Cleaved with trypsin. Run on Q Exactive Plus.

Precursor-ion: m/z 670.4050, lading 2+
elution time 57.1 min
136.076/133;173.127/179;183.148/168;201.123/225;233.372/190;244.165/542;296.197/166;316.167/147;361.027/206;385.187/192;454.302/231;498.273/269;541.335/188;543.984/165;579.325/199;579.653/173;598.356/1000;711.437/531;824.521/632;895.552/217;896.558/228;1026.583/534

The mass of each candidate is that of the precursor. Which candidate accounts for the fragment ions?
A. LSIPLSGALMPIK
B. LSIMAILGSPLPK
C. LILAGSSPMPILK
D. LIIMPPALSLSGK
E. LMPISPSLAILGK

Option: B; peptide: LSIMAILGSPLPK.

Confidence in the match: 99%
Interpreted peaks: 173.127: a2, 201.123: b2, 244.165: y2, 296.197: b3-H2O, 316.167: internal IMA, 454.302: y4, 498.273: b5-H2O, 541.335: y5, 598.356: y6, 711.437: y7, 824.521: y8, 895.552: y9, 896.558: y9 iso1, 1026.583: y10